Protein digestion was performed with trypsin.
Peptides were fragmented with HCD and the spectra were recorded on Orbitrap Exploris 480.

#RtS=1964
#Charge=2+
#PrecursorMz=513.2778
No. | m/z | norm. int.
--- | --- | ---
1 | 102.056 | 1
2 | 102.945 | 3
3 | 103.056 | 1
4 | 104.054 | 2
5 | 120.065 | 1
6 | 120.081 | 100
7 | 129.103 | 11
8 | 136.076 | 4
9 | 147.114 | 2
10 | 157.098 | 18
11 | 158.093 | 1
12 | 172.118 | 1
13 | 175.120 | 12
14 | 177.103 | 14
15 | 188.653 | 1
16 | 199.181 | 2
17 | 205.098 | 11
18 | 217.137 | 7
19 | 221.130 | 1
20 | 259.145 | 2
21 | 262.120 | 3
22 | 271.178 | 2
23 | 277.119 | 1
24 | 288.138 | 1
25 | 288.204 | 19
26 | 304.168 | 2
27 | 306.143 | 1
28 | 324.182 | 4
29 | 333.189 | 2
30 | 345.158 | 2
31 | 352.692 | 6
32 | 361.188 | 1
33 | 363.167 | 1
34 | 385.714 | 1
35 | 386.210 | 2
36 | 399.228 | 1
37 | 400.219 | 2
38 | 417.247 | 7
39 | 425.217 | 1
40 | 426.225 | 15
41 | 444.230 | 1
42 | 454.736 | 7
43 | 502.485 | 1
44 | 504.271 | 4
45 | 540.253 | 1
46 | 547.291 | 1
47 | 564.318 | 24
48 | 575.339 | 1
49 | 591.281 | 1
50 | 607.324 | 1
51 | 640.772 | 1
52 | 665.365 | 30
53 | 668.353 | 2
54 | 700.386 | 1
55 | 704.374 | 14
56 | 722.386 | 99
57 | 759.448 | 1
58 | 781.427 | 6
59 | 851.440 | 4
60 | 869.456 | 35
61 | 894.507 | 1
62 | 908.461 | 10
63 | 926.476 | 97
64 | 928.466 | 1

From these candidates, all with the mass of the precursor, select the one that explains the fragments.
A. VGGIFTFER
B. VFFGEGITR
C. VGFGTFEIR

C, i.e. VGFGTFEIR.

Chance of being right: 99%
Ions assigned: {"120.081": "F immonium", "722.386": "y6", "926.476": "y8", "869.456": "y7", "665.365": "y5", "564.318": "y4", "288.204": "y2", "157.098": "b2", "426.225": "y7-H2O++", "704.374": "y6-H2O", "177.103": "int GF-CO", "175.120": "y1", "205.098": "int GF", "129.103": "a2", "908.461": "y8-H2O", "417.247": "y3", "454.736": "y8-H2O++", "352.692": "y6-H2O++", "324.182": "y5-H2O++", "851.440": "b8", "504.271": "precursor-H2O++", "262.120": "int GFG", "333.189": "y5++", "271.178": "y2-NH3", "400.219": "y3-NH3", "304.168": "b3", "547.291": "y4-NH3", "444.230": "b5-H2O", "363.167": "int GFGT", "361.188": "b4", "277.119": "int FE", "158.093": "y1-NH3", "102.056": "E immonium"}